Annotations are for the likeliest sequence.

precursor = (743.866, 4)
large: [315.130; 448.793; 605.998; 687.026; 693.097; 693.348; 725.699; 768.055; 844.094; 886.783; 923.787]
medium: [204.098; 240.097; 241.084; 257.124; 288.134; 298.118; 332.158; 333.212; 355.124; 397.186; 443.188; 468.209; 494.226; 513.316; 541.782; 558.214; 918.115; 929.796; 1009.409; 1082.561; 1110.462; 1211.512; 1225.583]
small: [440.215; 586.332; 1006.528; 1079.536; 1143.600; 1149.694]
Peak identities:
| m/z | ion |
|---|---|
| 448.793 | y7 2+ |
| 513.316 | y8 2+ +E |
| 605.998 | y15 3+ |
| 687.026 | y17 3+ +QD |
| 768.055 | y19 3+ +QD |
| 844.094 | y21 3+ +DL |
| 886.783 | y22 3+ +Q |
| 315.130 | b3 +DAQ |
| 443.188 | b4 +Q |
| 558.214 | b5 +D |
| 257.124 | internal QQ |
ID: DAQQDLQDQDYRTGPSEEKPNRLIR
Estimated probability: 90%
PTMs: none | Chemical formula: C123H198N40O46 | Calculated monoisotopic mass: 2971.4384 Da | Explained intensity: 52% | Backbone bonds with an ion: 8 of 24 | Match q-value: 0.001 | Protein match: RNA binding motif protein 6 (Rbm6, S4R1W5) | Location: 435-459 | Species: Mus musculus | Residues the ladder does not order: D1-Q3, Q7-D8, Q9-D10, Y11-E17, K19-R25

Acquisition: Source organism: Mus musculus. The sample: material: nuclear extract; extract: GFP-trap immunoprecipitate. Protease: trypsin. Fragmentation was carried out by HCD, with Q Exactive HF-X as the instrument.